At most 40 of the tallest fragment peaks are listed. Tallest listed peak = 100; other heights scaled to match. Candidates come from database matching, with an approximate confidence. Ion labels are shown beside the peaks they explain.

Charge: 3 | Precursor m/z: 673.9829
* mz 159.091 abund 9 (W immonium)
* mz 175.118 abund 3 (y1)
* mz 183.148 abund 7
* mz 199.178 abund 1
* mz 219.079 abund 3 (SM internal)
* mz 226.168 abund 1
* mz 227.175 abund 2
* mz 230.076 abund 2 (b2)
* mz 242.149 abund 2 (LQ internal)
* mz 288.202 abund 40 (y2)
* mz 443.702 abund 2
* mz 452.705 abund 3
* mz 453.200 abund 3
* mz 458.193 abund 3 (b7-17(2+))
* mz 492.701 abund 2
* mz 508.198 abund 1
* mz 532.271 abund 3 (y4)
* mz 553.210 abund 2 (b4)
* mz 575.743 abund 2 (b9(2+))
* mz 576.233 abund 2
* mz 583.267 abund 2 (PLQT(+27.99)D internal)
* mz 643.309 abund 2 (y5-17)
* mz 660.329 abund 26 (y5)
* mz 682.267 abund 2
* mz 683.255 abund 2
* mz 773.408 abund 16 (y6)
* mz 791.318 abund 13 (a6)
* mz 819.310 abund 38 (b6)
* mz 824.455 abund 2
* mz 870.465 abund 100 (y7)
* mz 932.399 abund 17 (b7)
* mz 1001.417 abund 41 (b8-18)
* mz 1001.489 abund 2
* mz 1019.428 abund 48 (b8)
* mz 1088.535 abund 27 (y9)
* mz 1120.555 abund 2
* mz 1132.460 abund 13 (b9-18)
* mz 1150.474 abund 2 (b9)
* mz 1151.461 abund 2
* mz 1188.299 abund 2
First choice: DNWHEHISMPLQT(+27.99)DLR (probable)
Modified residues: formylation on T13 | Molecular formula: C87H130N26O28S | Cleavages seen: 11 of 15 | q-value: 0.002 | Order taken from the database: D1-N2, W3-H4, E5-H6, T13-D14

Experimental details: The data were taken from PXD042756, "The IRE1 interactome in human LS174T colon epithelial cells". The origin of the sample is Homo sapiens. Sample details: strain: LS174T; material: colon epithelial cell line. Cleavage enzyme: trypsin. Instrument of acquisition: Q Exactive. The software merged each recognised isotope cluster into one peak at charge 1.